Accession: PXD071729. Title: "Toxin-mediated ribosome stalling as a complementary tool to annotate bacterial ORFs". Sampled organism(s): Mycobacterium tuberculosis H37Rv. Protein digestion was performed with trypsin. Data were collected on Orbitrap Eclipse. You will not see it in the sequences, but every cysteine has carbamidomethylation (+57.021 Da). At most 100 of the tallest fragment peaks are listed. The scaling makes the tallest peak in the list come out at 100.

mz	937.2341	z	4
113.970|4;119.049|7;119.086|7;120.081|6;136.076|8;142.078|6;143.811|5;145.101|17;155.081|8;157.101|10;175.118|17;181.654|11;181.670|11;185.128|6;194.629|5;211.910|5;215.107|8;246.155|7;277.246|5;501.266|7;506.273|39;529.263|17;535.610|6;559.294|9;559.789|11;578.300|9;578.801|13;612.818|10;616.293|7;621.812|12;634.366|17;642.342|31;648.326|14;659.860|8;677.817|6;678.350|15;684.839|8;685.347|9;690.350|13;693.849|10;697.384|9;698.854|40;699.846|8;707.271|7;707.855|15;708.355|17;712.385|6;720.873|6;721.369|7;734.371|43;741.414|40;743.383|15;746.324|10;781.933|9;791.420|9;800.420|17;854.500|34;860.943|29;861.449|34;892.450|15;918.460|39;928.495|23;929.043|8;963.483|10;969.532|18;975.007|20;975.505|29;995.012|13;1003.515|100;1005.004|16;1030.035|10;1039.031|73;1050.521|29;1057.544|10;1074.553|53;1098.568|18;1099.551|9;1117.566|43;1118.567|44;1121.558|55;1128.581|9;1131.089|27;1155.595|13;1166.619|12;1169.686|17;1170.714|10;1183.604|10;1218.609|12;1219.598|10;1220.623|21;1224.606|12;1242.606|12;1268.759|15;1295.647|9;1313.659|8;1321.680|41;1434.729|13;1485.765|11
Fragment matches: y_1 +R at 175.118; y_2 +A at 246.155; y_4 +PY at 506.273; y_5 +K at 634.366; y_7 +EE at 892.450; y_8 +A at 963.483; y_9 +S at 1050.521; y_10 +A at 1121.558; y_11 +V at 1220.623; y_12 +T at 1321.680; y_16^2+ at 860.943; y_17^2+ +D at 918.460; y_18^2+ +L at 975.007; y_19^2+ +G at 1003.515; y_20^2+ +A at 1039.031; y_21^2+ +A at 1074.553; y_22^2+ +L at 1131.089; y_23^2+ +A at 1166.619; b_5 at 529.263; b_6 +I at 642.342; b_7 +V at 741.414; b_8 +L at 854.500; b_9 +D at 969.532; b_10 +E at 1098.568; b_11 +G at 1155.595; b_11^2+ at 578.300; b_12 +S at 1242.606; b_12^2+ at 621.812; b_13 +A at 1313.659; b_14^2+ +T at 707.855; b_15 +A at 1485.765; b_15^2+ at 743.383; y_19-NH3^2+ at 995.012; y_20-H2O^2+ at 1030.035; b_12-H2O at 1224.606; b_12-H2O^2+ at 612.818; b_13-H2O at 1295.647; b_13-H2O^2+ at 648.326; b_14-H2O^2+ at 698.854; b_15-H2O^2+ at 734.371; b_21-NH3^2+ at 1005.004; a_5 at 501.266; internal AL at 185.128; immonium Y at 136.076; b_11^2+ isotope at 578.801; b_14^2+ isotope at 708.355; y_16^2+ isotope at 861.449; y_18^2+ isotope at 975.505
Ranking: {"KGDEVIVLDEGSATALAAGLDGTQLTVASAEEKPYAR": "99%"}
Molecular formula: C161H265N43O59; Theoretical neutral mass: 3744.9058 Da; Matched intensity: 68%; Backbone bonds with an ion: 27 of 36; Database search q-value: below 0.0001; Taxon: Mycobacterium tuberculosis